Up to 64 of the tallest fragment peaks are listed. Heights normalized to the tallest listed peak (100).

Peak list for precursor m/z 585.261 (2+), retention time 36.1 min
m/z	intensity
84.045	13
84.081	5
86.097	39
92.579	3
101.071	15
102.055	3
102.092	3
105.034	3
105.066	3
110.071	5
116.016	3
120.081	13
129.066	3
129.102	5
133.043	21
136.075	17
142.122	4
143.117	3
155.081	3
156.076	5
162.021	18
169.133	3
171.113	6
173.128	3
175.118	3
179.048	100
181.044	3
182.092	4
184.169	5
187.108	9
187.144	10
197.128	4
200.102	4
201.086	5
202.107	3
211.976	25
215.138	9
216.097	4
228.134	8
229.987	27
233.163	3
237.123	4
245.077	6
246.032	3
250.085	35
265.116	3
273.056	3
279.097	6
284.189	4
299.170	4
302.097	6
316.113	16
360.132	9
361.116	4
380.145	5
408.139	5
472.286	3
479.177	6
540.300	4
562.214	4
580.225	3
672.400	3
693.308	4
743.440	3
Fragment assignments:
m/z 84.045: Imm-E-H2O
m/z 86.097: Imm-L/I
m/z 101.071: Imm-Q
m/z 102.055: Imm-E
m/z 133.043: Imm-C(cam)
m/z 136.075: Imm-Y
m/z 179.048: y(1)+
m/z 187.144: a(2)+
m/z 197.128: b(2)-H2O+
m/z 215.138: b(2)+
m/z 250.085: y(2)+
m/z 299.170: internal AVQ
m/z 316.113: internal DEA
m/z 360.132: y(3)-H2O+
m/z 361.116: y(3)-NH3+
m/z 380.145: internal TYD
m/z 408.139: internal YDE
m/z 479.177: internal YDEA
m/z 693.308: b(6)+
Suggested sequence: LTYDEAVQAC[Carbamidomethyl]
Confidence: 0.65

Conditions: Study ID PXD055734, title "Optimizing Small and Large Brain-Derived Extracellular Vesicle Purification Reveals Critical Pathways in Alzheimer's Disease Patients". The sample was prepared from Homo sapiens. The sample: material: brain-derived extracellular vesicles (prefrontal cortex, post-mortem); clinical group: Alzheimer's disease; extract: enriched-small extracellular vesicles; brain dissociation enzyme: collagenase. The digesting enzyme was trypsin. MS/MS on Q Exactive, fragmentation by HCD.